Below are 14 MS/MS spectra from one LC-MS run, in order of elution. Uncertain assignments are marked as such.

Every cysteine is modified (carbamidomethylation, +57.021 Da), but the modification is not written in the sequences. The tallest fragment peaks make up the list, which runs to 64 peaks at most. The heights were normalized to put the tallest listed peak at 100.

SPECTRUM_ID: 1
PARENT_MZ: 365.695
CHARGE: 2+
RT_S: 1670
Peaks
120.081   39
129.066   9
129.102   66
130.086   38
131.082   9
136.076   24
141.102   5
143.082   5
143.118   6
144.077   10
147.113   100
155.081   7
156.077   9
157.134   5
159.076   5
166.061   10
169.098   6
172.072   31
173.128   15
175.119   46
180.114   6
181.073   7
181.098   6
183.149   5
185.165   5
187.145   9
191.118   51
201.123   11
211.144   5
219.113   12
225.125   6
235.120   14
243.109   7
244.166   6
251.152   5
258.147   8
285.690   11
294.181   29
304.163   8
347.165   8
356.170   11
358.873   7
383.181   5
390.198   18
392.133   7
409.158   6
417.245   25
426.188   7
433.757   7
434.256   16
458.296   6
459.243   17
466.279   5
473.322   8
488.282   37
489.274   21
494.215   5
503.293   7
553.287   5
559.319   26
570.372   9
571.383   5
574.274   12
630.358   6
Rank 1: [+43.0058]-GAAALER (0.85)
PTMs: carbamylation on the N-terminus
Matched peaks: y1+ = 175.119, y4+ = 488.282, b2+ = 172.072, y5+ = 559.319, y3+ = 417.245, a2+ = 144.077, y2+ = 304.163, b3+ = 243.109, y6+ = 630.358

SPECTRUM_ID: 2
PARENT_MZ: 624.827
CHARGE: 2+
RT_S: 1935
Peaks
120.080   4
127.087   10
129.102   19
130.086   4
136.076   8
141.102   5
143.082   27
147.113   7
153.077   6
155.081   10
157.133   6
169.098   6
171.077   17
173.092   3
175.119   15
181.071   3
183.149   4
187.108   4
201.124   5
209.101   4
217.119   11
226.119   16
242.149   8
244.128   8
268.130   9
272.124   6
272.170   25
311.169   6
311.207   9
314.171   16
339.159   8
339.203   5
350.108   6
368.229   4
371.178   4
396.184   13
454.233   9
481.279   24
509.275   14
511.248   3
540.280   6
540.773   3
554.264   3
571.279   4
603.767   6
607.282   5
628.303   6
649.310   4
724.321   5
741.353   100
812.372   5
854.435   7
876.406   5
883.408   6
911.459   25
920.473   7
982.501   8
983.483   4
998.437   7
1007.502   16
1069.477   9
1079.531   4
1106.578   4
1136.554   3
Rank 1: [+43.0058]-VVSGDTSGDKIK (0.40)
Matched peaks: b1+ = 143.082, y1-H2O+ = 129.102, y10+ = 1007.502, b2+ = 242.149, y1+ = 147.113, y9+ = 920.473, b3-H2O+ = 311.169, y1-NH3+ = 130.086, y11+ = 1106.578

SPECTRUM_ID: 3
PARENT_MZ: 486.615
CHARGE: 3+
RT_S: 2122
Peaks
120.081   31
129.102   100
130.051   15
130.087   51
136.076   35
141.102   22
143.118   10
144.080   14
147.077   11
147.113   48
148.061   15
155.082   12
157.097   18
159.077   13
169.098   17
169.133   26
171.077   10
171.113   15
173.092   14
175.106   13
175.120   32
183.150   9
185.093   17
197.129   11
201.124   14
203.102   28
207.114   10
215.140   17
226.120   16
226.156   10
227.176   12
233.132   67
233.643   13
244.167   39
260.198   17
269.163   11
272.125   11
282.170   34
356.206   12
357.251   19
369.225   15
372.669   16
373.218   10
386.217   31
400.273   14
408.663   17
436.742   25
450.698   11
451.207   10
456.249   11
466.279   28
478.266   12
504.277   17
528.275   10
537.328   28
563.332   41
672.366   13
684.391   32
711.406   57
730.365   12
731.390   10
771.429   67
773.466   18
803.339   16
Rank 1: IGEANKAPLPPPPR picked at isotope +1 (0.99)
PTMs: none
Matched peaks: y5+ = 563.332, y5++ = 282.170, y1+ = 175.120, y4+ = 466.279, y7+ = 773.466, y3+ = 369.225, b2+ = 171.113, y4++ = 233.643, a2+ = 143.118

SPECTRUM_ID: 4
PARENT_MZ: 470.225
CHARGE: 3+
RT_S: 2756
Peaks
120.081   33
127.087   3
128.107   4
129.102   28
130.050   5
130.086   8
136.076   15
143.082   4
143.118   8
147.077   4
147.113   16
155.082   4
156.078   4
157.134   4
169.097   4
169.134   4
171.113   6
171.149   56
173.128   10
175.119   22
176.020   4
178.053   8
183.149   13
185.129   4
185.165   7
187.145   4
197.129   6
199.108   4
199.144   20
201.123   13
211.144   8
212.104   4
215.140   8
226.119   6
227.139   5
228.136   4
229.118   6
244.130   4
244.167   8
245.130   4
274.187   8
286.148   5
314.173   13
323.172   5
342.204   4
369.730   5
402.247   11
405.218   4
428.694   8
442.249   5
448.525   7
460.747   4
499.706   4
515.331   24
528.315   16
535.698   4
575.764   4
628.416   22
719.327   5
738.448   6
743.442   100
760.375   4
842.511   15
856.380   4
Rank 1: SGIFFHDAEQEK picked at isotope +1 (0.80)
Matched peaks: immonium F = 120.081, y1-H2O+ = 129.102, y1+ = 147.113, y7++ = 428.694, y1-NH3+ = 130.086, y6+ = 719.327, y9++ = 575.764, b4+ = 405.218, y7+ = 856.380

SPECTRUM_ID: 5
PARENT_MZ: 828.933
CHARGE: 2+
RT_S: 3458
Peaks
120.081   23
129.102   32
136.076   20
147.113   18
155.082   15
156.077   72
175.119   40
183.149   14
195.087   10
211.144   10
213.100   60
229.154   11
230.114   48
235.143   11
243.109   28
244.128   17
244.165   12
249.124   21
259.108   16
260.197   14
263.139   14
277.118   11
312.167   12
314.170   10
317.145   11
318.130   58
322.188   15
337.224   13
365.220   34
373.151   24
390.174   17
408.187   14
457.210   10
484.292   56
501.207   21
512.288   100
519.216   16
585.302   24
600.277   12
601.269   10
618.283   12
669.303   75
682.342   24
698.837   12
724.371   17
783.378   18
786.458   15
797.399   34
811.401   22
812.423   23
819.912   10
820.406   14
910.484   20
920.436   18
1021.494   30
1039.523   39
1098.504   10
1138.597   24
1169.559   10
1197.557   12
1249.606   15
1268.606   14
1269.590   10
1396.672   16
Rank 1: APTAADRDNWVAQIK picked at isotope +1 (0.40)
Matched peaks: y1-H2O+ = 129.102, y1+ = 147.113, b13+ = 1396.672, y2+ = 260.197, b12+ = 1268.606, precursor-NH3++ isotope = 820.406, b11+ = 1197.557, b13++ = 698.837, b10+ = 1098.504, precursor-NH3++ = 819.912

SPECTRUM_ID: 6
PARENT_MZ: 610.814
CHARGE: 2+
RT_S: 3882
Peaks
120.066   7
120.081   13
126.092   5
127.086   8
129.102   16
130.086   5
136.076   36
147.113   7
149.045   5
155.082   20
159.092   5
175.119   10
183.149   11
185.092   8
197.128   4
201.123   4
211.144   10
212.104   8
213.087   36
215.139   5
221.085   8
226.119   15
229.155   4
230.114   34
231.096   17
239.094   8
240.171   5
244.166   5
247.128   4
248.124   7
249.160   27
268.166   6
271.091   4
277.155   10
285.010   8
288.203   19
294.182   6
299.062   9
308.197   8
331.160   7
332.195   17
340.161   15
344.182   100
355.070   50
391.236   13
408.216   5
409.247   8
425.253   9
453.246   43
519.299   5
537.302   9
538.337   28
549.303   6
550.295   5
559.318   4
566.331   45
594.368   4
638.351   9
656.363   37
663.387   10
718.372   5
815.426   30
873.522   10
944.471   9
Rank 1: LYEPSLDDIR (0.70)
Matched peaks: immonium Y = 136.076, y7+ = 815.426, a2+ = 249.160, y2+ = 288.203, y1+ = 175.119, b2+ = 277.155, y8+ = 944.471, y6+ = 718.372, y7++ = 408.216

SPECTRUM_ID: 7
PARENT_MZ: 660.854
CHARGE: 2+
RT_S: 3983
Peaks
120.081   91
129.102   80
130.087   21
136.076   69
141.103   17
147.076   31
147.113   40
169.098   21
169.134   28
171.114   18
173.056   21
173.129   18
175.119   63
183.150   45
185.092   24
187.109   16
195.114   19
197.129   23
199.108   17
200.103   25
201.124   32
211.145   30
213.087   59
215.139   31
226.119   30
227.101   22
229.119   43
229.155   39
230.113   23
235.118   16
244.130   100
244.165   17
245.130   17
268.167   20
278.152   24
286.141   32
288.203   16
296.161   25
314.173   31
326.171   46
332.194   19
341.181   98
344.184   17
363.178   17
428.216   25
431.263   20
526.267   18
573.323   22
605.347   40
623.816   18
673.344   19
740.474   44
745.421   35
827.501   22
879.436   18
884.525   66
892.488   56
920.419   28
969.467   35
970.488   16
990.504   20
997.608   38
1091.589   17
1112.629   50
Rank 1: LDAQFTQIVER picked at isotope +1 (0.65)
Matched peaks: immonium F = 120.081, y1+ = 175.119, y7+ = 892.488, b2+ = 229.119, y6+ = 745.421, a2+ = 201.124, b4+ = 428.216, y9+ = 1091.589

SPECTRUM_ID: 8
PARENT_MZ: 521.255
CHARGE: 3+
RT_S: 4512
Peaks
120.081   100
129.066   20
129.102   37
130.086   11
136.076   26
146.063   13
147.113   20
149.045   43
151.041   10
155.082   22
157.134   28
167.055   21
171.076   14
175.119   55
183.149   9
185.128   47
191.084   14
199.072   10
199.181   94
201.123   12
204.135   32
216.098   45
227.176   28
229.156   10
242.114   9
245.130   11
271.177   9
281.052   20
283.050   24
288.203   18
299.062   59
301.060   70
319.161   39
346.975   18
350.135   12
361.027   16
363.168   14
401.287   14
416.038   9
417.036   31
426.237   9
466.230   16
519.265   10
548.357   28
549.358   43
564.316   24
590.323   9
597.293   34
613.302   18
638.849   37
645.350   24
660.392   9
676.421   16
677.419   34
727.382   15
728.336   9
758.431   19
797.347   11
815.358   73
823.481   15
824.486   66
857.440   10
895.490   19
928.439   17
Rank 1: SQNEDMIVDELLR (0.75)
Matched peaks: y1+ = 175.119, b2+ = 216.098, y2+ = 288.203, y3+ = 401.287, b2-NH3+ = 199.072, y2-NH3+ = 271.177

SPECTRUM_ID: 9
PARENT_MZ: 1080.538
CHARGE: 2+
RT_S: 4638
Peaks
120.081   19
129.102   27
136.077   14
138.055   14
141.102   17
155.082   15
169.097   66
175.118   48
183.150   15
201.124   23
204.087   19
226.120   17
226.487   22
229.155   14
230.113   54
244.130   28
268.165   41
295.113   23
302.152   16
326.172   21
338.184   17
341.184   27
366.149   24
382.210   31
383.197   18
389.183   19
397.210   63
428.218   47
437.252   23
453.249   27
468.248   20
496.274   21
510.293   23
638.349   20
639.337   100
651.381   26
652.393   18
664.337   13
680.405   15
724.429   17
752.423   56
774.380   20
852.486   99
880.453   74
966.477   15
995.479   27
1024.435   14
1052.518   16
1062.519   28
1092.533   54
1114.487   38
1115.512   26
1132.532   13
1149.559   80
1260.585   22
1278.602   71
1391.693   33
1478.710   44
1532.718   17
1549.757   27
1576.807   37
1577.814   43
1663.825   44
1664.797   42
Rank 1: DLPAVNASIEGPN[+0.9840]GGDTIVYR picked at isotope +1 (0.85)
PTMs: deamidation on N13
Matched peaks: y11+ = 1149.559, y8+ = 880.453, y12+ = 1278.602, b4+ = 397.210, y10+ = 1092.533, y1+ = 175.118, y16+ = 1663.825, y14+ = 1478.710, internal PAV = 268.165, y13+ = 1391.693, internal PAVN = 382.210, internal PAVNA = 453.249, y9+ = 995.479, y15+ = 1549.757, y5+ = 651.381, y3+ = 437.252, a2+ = 201.124, y12-H2O+ = 1260.585, b3+ = 326.172, b5+ = 496.274, y15-NH3+ = 1532.718, y2+ = 338.184, immonium Y = 136.077, b7-NH3+ = 664.337, y11-NH3+ = 1132.532

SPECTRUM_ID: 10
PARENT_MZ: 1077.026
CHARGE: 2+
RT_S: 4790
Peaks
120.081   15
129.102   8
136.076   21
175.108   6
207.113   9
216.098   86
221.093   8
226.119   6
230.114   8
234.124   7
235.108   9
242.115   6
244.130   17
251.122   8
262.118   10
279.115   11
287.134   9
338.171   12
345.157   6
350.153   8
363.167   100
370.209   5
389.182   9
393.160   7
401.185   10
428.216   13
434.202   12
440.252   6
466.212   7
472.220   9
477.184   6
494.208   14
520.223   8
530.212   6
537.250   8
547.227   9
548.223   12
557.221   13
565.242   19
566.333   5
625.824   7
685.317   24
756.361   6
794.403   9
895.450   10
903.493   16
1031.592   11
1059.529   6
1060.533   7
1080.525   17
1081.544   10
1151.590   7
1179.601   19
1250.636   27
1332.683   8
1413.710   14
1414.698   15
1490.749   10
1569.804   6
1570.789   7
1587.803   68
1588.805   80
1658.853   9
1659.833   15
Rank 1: TNFMAPGTGEDKPLGQVAYGV picked at isotope +1 (0.99)
PTMs: none
Matched peaks: b3+ = 363.167, b2+ = 216.098, y16+ isotope = 1588.805, y16+ = 1587.803, immonium Y = 136.076, b5+ = 565.242, internal DK = 244.130, y9+ = 903.493, immonium F = 120.081, b4+ = 494.208, internal PGTGED = 557.221, y3+ = 338.171, b5-NH3+ = 548.223, y10+ = 1031.592, internal FM = 279.115, internal NF = 262.118, y15+ = 1490.749, y18++ = 895.450, y17+ = 1658.853, internal AY-CO = 207.113, internal AY = 235.108, y16++ = 794.403, a5+ = 537.250, internal FM-CO = 251.122, internal YG = 221.093, internal FMA = 350.153, y13+ = 1332.683, y16-NH3+ = 1570.789, internal NF-CO = 234.124, internal NFM = 393.160, a4+ = 466.212, y2+ = 175.108, b3-H2O+ = 345.157, y16-H2O+ = 1569.804, internal APG = 226.119, b4-NH3+ = 477.184, internal PLGQVA = 566.333

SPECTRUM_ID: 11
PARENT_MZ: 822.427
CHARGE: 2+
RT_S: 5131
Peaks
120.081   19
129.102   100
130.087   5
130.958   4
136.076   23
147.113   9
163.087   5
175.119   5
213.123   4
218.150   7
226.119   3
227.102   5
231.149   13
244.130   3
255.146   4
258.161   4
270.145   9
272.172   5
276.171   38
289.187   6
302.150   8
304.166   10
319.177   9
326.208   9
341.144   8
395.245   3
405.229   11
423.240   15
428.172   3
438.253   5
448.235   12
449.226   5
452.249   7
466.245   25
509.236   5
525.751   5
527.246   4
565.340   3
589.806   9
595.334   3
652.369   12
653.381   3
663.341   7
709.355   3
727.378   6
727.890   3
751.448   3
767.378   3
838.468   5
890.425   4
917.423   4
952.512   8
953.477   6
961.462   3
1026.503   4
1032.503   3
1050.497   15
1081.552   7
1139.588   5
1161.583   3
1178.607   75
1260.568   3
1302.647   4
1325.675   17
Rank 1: [+43.0058]-FKFPENSVSLYAAK (0.85)
PTMs: carbamylation on the N-terminus
Matched peaks: y1-H2O+ = 129.102, y11+ = 1178.607, internal KF = 276.171, b3+ = 466.245, immonium Y = 136.076, immonium F = 120.081, y12+ = 1325.675, b3-H2O+ = 448.235, y6+ = 652.369, y11++ = 589.806, y1+ = 147.113, b2+ = 319.177, y9+ = 952.512, b2-NH3+ = 302.150, internal PEN = 341.144, y2+ = 218.150, y12++ = 663.341, y10+ = 1081.552, y4+ = 452.249, y3+ = 289.187, a1+ = 163.087, a3+ = 438.253, internal PE = 227.102, y1-NH3+ = 130.087, y8+ = 838.468, internal PENSV = 527.246, y11-NH3+ = 1161.583, y5+ = 565.340

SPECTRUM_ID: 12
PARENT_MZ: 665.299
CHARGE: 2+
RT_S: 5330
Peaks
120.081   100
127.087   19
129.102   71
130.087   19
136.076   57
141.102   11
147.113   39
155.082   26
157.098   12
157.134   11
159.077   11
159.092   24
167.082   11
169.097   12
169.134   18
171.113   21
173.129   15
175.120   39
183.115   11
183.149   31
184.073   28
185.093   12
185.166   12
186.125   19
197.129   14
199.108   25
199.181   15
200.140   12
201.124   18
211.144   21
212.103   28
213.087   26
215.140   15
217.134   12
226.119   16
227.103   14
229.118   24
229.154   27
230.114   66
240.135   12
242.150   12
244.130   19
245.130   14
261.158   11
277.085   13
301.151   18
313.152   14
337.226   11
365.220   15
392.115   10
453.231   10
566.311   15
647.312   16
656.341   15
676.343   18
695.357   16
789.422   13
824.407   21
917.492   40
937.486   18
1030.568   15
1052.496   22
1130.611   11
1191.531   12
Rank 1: M[+15.9949]EDLEELMFR picked at isotope +1 (0.95)
PTMs: oxidation on M1
Matched peaks: immonium F = 120.081, y1+ = 175.120, b2-CH4SO+ = 213.087, y6+ = 824.407, y7+ = 937.486, y5+ = 695.357, y4+ = 566.311, b2+ = 277.085, b3+ = 392.115, y3+ = 453.231

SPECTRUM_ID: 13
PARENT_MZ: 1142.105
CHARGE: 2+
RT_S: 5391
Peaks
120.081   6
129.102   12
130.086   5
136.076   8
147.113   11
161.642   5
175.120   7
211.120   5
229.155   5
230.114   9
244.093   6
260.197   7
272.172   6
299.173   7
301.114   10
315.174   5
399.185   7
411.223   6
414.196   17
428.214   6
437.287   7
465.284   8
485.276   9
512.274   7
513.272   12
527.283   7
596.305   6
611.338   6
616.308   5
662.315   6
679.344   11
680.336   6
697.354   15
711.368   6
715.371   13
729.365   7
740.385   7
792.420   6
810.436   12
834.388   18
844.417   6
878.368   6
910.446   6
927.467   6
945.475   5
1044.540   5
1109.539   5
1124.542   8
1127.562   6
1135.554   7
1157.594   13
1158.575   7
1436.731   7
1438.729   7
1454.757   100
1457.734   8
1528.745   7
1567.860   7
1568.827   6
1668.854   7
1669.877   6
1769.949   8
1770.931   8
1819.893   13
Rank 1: LGQDVTTIPTVGFNVETVTYK picked at isotope +1 (0.98)
PTMs: none
Matched peaks: y13+ = 1454.757, b4+ = 414.196, b7-H2O+ = 697.354, b7+ = 715.371, y10+ = 1157.594, y1-H2O+ = 129.102, b8-H2O+ = 810.436, b5+ = 513.272, y12++ = 679.344, y1+ = 147.113, internal GQD = 301.114, a5+ = 485.276, y16+ = 1769.949, immonium Y = 136.076, y15+ = 1668.854, y6+ = 740.385, y14+ = 1567.860, b3+ = 299.173, y13-H2O+ = 1436.731, y5+ = 611.338, y3+ = 411.223, immonium F = 120.081, b6-H2O+ = 596.305, internal QD = 244.093, internal PTVGFN = 616.308, y1-NH3+ = 130.086

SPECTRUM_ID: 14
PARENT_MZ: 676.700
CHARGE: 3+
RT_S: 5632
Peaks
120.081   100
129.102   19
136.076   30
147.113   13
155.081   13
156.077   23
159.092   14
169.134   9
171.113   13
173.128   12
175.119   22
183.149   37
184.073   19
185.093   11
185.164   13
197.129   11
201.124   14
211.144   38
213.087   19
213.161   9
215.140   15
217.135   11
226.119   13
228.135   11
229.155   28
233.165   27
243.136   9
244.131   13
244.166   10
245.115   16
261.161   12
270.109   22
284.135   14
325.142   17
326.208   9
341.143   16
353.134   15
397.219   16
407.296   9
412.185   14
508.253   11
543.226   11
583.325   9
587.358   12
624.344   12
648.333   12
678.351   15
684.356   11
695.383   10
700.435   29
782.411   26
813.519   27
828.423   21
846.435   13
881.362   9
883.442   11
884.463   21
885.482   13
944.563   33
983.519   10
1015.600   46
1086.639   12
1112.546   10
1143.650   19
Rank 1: TPVGSFLGSLSSLSAVQLGAH (0.90)
PTMs: none
Matched peaks: immonium F = 120.081, y8+ = 782.411, y1+ = 156.077, b9-H2O+ = 828.423, y4+ = 397.219, y7-NH3+ = 678.351, y3+ = 284.135, b9+ = 846.435, internal VGS-H2O = 226.119, internal VGS = 244.131, a2+ = 171.113, y6+ = 624.344, y5-NH3+ = 508.253, y7+ = 695.383

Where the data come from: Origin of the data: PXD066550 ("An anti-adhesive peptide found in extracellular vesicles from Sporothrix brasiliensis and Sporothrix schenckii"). Organism: Sporothrix sp. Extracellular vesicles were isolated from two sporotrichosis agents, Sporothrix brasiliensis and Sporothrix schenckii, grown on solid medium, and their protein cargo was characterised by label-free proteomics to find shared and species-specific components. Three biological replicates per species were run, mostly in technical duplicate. Protease for the digest: trypsin. Instrument and fragmentation method: Orbitrap Exploris 480, HCD.